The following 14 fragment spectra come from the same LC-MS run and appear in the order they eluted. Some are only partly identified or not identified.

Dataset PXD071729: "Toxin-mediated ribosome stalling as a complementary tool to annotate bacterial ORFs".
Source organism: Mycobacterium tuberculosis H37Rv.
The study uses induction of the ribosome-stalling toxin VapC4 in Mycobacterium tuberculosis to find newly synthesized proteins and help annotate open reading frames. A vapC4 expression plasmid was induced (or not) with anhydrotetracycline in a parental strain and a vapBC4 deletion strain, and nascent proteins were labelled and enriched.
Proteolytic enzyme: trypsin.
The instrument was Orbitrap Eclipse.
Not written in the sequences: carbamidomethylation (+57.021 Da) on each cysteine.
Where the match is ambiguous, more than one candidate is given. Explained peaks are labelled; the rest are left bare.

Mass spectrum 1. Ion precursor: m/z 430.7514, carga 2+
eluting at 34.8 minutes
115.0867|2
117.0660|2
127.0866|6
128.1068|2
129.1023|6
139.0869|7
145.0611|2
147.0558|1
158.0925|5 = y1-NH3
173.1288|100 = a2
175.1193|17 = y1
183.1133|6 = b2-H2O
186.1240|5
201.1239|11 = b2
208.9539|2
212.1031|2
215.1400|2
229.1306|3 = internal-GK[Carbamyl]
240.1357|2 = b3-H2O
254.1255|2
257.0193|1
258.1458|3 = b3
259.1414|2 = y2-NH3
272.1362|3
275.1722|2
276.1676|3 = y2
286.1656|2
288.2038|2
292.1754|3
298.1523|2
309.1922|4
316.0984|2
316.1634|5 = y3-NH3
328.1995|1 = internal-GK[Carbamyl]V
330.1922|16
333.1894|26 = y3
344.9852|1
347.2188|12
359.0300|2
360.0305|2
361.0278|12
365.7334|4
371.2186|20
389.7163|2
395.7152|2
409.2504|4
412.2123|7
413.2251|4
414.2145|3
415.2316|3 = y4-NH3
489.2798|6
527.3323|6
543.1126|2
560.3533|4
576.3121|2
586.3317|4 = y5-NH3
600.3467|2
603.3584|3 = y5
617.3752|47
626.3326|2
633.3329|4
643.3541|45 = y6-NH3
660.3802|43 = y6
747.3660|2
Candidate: SLGK[Carbamyl]VGTR
Confidence: 0.85
Other possibilities: none
Backbone bonds with an ion: 5 of 7 | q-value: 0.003

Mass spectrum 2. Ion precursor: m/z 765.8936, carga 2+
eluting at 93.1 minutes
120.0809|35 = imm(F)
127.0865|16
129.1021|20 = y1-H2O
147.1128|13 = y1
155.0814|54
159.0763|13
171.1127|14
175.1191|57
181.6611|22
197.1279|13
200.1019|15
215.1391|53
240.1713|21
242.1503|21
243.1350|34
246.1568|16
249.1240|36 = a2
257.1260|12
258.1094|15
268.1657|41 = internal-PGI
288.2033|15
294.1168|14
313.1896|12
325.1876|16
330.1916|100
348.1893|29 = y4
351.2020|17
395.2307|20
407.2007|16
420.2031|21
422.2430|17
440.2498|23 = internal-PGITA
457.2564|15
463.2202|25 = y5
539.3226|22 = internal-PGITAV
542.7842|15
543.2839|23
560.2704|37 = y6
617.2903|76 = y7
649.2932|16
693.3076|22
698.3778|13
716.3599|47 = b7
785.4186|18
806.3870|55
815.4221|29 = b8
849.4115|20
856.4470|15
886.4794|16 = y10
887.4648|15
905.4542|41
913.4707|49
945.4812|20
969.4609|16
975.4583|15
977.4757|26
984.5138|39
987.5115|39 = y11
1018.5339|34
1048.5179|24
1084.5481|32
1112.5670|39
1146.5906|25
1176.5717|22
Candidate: FEPGITAVVGPN[Deamidated]GSGK
Confidence: 0.98
Other possibilities: none
Backbone bonds with an ion: 9 of 15 | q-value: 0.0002

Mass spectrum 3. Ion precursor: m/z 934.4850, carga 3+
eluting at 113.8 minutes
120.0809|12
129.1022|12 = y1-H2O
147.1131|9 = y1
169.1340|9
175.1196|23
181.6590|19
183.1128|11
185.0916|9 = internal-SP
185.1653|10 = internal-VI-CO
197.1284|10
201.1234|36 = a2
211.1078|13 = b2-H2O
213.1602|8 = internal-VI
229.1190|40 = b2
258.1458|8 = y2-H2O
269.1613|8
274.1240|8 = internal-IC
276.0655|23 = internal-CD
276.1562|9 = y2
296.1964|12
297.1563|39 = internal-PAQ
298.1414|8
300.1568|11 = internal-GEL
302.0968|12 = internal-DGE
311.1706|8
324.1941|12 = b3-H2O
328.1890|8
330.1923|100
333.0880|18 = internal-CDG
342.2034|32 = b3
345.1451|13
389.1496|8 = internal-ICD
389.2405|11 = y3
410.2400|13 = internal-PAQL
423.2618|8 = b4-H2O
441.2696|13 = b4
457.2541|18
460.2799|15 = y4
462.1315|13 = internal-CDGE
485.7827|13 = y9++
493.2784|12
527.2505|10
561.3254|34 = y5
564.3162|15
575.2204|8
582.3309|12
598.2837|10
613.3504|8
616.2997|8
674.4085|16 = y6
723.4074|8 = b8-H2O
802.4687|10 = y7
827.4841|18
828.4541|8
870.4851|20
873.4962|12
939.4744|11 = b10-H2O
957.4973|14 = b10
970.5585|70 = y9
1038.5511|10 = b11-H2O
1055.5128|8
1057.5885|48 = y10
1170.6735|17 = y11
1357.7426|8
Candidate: EVIVATGADTVICDGELSPAQLTALEK selected as M+1
Confidence: 0.99
Other possibilities: none
Backbone bonds with an ion: 14 of 26 | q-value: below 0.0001

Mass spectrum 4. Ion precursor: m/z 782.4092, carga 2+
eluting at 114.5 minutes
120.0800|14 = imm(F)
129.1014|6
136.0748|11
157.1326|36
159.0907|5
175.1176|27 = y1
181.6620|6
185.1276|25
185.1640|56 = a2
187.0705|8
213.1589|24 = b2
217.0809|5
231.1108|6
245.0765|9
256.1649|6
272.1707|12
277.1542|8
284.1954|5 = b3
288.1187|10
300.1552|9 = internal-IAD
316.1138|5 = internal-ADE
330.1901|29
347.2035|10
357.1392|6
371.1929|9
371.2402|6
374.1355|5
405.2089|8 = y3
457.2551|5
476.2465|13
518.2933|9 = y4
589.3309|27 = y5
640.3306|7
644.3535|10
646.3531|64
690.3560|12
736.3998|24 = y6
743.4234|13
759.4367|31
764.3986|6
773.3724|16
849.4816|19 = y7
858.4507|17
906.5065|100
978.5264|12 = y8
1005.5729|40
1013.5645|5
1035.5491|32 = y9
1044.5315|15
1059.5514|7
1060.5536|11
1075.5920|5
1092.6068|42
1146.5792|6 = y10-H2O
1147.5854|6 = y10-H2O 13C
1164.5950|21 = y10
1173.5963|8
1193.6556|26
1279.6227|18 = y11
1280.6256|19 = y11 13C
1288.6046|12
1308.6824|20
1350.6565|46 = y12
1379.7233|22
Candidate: VIADEGELFALTER selected as M+1
Confidence: 0.99
Other possibilities: none
Backbone bonds with an ion: 11 of 13 | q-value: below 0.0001

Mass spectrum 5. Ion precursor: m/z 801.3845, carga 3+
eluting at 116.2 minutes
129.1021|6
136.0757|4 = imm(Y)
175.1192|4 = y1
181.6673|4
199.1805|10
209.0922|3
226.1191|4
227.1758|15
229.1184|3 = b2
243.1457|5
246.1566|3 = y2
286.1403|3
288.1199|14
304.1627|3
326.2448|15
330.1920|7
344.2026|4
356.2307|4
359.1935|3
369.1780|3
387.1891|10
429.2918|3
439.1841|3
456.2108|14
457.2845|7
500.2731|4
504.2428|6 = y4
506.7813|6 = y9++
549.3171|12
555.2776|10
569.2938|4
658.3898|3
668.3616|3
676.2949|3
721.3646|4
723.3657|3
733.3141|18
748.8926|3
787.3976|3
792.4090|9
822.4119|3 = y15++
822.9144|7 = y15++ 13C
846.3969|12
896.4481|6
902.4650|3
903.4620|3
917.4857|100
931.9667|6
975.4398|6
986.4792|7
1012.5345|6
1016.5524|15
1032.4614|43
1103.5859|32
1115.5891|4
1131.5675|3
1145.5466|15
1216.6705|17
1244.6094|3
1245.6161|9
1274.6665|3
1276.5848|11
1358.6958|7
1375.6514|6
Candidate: LDYM[Oxidation]AFAQGYPDARPALEEAR selected as M+2
Confidence: 0.75
Other possibilities: none

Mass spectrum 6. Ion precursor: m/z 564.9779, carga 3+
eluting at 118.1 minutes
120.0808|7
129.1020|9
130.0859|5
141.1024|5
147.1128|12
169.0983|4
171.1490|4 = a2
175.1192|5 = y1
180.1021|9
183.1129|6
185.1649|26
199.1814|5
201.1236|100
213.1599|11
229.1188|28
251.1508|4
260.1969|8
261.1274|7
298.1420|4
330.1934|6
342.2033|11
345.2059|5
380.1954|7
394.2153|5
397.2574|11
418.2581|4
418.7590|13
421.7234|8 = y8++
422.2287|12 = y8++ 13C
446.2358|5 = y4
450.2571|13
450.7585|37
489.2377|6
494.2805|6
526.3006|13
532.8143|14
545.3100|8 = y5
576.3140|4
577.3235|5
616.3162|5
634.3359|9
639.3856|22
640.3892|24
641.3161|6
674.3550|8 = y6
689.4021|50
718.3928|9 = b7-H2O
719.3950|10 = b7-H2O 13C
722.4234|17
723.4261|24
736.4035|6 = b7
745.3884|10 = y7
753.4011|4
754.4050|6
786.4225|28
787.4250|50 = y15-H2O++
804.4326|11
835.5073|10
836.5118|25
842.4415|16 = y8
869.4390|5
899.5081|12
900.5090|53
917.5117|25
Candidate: VVHELSALPAEVEAAR selected as M+2
Confidence: 0.90
Other possibilities: none
Backbone bonds with an ion: 7 of 15 | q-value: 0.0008

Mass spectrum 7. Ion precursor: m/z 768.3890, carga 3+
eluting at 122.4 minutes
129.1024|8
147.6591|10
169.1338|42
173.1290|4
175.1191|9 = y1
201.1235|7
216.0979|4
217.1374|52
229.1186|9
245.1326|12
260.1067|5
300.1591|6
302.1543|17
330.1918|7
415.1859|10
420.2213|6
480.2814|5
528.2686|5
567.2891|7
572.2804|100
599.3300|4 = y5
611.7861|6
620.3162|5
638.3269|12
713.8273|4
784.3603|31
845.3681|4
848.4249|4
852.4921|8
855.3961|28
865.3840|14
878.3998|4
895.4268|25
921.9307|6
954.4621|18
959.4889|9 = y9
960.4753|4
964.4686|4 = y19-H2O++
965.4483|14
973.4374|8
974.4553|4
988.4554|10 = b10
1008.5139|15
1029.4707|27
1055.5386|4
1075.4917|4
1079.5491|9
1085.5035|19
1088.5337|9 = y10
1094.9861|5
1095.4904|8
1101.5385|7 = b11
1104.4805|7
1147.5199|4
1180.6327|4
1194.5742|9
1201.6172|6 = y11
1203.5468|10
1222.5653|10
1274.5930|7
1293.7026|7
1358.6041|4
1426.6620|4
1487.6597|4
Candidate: KLDSEADGTALIESSSVHTSVR selected as M+1
Confidence: 0.90
Other possibilities: none
Backbone bonds with an ion: 6 of 21 | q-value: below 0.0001

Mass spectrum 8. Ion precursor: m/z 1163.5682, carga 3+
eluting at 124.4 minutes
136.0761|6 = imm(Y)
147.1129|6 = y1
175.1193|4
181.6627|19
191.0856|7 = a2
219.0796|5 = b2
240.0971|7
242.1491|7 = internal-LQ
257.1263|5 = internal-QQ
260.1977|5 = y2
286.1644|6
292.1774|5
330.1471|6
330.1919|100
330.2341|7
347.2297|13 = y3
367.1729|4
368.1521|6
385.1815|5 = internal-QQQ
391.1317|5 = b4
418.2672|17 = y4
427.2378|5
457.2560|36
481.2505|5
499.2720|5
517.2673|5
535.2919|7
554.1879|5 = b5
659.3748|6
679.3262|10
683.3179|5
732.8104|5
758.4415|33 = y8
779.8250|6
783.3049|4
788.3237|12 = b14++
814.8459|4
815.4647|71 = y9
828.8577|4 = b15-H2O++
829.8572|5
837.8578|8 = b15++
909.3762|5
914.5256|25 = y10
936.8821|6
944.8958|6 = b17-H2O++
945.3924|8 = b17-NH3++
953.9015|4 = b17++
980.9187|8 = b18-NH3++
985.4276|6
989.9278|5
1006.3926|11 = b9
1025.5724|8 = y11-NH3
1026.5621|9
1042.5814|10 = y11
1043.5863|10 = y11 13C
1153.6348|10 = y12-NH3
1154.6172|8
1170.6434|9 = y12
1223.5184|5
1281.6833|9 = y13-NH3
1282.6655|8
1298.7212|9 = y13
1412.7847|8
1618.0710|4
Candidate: SMGDYLDSHPETNQVMTAVLQQQVGPGSVASLK selected as M+1
Confidence: 0.98
Other possibilities: none
Backbone bonds with an ion: 17 of 32 | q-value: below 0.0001

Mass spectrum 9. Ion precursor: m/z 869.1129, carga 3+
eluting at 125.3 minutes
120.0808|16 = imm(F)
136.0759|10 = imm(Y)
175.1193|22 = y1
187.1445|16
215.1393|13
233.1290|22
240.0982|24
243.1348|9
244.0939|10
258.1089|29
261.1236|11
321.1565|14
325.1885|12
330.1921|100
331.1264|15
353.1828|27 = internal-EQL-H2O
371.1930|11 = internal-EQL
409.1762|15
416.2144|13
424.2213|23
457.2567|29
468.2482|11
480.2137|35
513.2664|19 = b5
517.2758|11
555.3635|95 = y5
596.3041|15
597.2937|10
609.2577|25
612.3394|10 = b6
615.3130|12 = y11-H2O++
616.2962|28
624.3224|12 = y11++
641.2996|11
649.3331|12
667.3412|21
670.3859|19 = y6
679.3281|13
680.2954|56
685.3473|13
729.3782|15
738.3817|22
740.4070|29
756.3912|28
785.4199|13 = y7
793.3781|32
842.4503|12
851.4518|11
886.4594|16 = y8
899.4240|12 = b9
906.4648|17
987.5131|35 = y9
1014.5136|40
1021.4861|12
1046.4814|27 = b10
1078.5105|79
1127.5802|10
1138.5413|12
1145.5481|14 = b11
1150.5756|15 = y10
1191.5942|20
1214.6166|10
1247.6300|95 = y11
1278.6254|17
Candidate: AAEQLVDDGFVVLPYTTDDPVLAR selected as M+1
Confidence: 0.99
Other possibilities: none
Backbone bonds with an ion: 13 of 23 | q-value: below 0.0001

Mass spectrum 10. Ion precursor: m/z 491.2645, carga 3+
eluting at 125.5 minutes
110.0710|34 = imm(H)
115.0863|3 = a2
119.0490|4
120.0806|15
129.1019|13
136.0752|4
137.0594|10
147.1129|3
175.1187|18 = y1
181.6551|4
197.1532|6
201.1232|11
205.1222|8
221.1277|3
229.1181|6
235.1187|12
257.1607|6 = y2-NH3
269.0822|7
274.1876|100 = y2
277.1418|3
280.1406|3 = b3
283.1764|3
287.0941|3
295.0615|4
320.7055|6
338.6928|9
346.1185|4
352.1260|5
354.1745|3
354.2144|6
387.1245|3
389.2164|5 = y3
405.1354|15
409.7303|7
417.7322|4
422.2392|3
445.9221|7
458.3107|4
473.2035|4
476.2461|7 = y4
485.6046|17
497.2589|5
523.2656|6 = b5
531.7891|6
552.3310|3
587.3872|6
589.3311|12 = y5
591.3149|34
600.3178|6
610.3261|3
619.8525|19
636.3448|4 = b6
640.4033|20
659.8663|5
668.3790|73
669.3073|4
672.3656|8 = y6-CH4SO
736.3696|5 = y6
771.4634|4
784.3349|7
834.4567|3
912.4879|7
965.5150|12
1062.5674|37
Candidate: AAHKDIVM[Oxidation]LSDVR selected as M+1
Confidence: 0.99
Other possibilities: none
Backbone bonds with an ion: 9 of 12 | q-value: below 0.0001

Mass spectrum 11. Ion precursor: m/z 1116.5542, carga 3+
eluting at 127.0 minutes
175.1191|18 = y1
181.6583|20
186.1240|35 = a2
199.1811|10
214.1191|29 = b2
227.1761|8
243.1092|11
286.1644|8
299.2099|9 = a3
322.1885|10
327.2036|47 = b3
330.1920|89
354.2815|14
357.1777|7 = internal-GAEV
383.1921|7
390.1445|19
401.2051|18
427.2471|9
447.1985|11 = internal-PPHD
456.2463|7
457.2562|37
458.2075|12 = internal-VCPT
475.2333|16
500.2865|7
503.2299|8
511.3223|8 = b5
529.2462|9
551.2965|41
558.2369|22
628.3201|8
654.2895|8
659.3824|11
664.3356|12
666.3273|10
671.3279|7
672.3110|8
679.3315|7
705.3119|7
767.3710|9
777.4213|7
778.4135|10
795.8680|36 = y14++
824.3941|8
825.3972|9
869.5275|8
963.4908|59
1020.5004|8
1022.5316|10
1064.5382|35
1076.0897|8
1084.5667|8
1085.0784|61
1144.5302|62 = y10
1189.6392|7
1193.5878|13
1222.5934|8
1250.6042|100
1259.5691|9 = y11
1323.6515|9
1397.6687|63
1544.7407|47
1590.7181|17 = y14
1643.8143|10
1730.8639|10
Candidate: NVLIAYGAEVVVCPTAVPPHDPASYYSVSDR selected as M+1
Confidence: 0.60
Other possibilities: none

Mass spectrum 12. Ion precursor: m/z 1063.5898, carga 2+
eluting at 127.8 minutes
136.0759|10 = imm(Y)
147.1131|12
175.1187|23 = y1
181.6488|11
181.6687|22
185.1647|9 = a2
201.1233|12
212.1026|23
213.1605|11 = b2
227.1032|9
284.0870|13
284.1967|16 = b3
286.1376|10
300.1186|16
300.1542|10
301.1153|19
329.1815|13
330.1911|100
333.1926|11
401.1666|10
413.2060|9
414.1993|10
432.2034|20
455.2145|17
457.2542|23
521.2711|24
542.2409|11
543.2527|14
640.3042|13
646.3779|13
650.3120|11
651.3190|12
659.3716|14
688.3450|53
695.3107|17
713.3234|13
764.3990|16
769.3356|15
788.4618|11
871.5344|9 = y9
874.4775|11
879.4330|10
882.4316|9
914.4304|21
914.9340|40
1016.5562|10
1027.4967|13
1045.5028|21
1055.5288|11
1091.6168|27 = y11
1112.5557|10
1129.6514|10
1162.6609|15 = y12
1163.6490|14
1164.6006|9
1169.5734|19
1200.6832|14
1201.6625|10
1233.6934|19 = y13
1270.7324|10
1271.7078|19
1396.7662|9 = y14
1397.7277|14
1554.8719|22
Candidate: LVALSGTSYAAGYVSGVAALVR selected as M+1
Confidence: 0.90
Other possibilities: none
Backbone bonds with an ion: 8 of 21 | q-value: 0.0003

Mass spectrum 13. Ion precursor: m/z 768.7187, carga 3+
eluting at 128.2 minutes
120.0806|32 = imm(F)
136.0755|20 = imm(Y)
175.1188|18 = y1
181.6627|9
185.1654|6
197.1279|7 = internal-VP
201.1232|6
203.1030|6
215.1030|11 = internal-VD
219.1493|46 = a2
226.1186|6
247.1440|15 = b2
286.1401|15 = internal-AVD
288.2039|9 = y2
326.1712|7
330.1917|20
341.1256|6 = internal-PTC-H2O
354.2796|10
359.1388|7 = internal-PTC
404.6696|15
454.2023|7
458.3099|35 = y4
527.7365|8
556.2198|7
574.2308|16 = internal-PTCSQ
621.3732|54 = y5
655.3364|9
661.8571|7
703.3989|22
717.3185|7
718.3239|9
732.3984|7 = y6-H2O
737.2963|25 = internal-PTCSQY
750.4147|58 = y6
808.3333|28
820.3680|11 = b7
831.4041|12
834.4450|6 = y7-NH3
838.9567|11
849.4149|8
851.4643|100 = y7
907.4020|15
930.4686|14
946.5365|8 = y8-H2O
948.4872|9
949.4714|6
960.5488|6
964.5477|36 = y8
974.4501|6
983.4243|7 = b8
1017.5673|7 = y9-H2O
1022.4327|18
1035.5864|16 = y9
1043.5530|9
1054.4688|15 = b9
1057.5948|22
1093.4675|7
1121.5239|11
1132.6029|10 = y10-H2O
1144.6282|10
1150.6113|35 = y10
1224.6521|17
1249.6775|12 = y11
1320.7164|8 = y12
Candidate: FVPTCSQYAVDALTEYGLLR selected as M+1
Confidence: 0.99
Other possibilities: none
Backbone bonds with an ion: 13 of 19 | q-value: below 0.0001

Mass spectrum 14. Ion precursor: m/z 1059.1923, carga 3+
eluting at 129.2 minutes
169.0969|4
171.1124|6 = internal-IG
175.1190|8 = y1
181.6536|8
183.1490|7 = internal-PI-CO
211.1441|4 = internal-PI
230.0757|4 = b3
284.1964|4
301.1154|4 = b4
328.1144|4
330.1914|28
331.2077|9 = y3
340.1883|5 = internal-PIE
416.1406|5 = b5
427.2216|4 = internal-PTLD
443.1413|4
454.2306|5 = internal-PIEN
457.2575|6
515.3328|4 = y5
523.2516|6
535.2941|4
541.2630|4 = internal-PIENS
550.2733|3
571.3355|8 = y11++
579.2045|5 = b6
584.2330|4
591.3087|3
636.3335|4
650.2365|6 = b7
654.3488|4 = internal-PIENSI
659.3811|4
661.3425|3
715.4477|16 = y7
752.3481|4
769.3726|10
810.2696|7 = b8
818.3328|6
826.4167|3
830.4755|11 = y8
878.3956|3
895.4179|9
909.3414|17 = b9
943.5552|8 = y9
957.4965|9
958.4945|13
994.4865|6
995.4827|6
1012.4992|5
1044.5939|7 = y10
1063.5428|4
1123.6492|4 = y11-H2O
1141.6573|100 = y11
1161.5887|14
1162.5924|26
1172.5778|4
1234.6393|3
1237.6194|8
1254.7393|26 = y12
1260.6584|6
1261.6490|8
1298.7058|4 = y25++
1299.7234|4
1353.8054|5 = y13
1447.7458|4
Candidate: DGGADYACVPIENSIDGSVLPTLDSLAIGVR selected as M+1
Confidence: 0.95
Other possibilities: none
Backbone bonds with an ion: 17 of 30 | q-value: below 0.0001